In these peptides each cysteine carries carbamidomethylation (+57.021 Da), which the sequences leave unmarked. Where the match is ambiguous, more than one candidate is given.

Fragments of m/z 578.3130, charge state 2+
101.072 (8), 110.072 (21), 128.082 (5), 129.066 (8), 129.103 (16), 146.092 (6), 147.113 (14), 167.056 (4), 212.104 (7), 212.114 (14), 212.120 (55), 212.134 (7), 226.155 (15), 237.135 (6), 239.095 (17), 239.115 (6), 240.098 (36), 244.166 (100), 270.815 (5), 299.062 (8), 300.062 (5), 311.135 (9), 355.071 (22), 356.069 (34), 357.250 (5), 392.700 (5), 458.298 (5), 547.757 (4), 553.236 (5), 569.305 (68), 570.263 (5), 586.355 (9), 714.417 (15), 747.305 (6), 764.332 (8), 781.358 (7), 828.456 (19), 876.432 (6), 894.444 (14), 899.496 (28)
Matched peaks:
a1	101.07
y1-18	129.10
y1	147.11
y2-18	226.16
b2-18	239.12
b2-17	240.10
y2	244.17
b3-17	311.14
y3	357.25
y4	458.30
b5-17	553.24
precursor-18(2+)	569.31
b5	570.26
y5	586.36
y6	714.42
b7-18	781.36
y7	828.46
b8-18	894.44
y8	899.50
Proposed peptide: QQANQQTLPK (prob. 99%)
Modifications: none | Theoretical neutral mass: 1154.6044 Da | Intensity explained: 60% | Bonds covered: 8 of 9 | From protein: Zinc finger protein 184 (ZNF184, Q99676) | Location: 153-162 | Taxon: Homo sapiens | Observed mass: 1154.611 Da | Residues whose order the peaks leave open: none

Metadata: Source species: Homo sapiens. The peptides come from proteins digested with trypsin. Fragmentation by HCD.